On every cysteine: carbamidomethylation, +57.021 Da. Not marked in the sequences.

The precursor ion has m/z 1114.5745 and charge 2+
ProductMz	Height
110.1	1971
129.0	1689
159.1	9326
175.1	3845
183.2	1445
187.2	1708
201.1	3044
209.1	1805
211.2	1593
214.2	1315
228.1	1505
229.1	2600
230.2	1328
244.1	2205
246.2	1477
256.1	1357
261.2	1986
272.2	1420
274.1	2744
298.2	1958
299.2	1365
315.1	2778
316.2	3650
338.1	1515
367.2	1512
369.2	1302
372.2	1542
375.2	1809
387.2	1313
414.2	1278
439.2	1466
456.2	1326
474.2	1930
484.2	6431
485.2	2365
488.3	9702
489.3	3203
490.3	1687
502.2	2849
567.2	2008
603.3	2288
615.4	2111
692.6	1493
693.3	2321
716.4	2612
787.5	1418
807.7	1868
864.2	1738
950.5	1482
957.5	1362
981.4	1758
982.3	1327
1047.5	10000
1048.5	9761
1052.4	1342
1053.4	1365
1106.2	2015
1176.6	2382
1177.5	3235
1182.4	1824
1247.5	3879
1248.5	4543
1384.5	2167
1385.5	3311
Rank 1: DLSWITQHAEPYAIDITVR
Assignment confidence: 0.99
Calculated monoisotopic mass: 2227.1273 Da
Error: +3.2 ppm
Matched intensity: 56%
Cleavages seen: 14 of 18
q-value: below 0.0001
Measured neutral mass: 2227.134 Da
Order not shown by the fragments: D1-L2, I5-Q7, A13-I14
What each peak is: {"y1": 175.1, "y2": 274.1, "y3": 375.2, "y4": 488.3, "y5": 603.3, "y7": 787.5, "y8": 950.5, "y9": 1047.5, "y10": 1176.6, "y11": 1247.5, "y12": 1384.5, "b2": 229.1, "b3": 316.2, "b4": 502.2, "b8": 981.4, "b9": 1052.4, "y2-H2O": 256.1, "b3-H2O": 298.2, "b4-H2O": 484.2, "a2": 201.1, "a4": 474.2, "b5 or y11-H2O++": 615.4, "y6 or b6": 716.4, "imm H": 110.1, "imm W": 159.1, "b4-H2O isotope": 485.2, "y4 isotope": 489.3, "b8 isotope": 982.3}

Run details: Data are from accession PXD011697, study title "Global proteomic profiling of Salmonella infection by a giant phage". Taxon: Salmonella phage SPN3US. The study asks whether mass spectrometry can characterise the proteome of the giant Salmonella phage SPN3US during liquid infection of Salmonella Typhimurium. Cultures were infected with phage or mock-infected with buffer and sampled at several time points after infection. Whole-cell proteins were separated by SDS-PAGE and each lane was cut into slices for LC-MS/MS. Experimental condition: material: cells; medium: M9CA medium with glucose. Protein digestion was performed with trypsin. The experiment used Orbitrap Fusion Lumos as its mass spectrometer. Fragment m/z values are accurate only to about 0.5.